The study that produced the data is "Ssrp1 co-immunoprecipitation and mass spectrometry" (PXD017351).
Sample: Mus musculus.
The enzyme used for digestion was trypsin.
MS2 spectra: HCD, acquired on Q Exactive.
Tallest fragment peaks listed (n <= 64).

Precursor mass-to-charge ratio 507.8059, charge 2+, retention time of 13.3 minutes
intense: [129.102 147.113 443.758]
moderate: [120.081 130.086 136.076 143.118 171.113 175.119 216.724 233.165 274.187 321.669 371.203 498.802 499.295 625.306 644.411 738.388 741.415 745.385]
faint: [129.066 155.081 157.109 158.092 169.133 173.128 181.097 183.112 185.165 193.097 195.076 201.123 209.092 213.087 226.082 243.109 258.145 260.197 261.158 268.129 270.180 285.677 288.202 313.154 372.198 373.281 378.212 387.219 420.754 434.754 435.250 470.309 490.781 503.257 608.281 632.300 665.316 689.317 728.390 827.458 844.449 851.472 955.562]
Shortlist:
1. RVDRDILK [0.98]
Modifications: none
Chemical formula: C43H79N15O13
Monoisotopic mass: 1013.5982 Da
Error: -0.9 ppm
Matched intensity: 41%
Species: Mus musculus
Annotated peaks: 129.102 (y1-H2O); 130.086 (y1-NH3); 147.113 (y1); 260.197 (y2); 313.154 (b5-NH3++); 321.669 (b5++); 371.203 (b3); 373.281 (y3); 378.212 (b6++); 420.754 (y7-H2O++); 434.754 (b7++); 498.802 (parent-H2O++); 499.295 (parent-NH3++); 625.306 (b5-NH3); 644.411 (y5); 738.388 (b6-NH3); 851.472 (b7-NH3)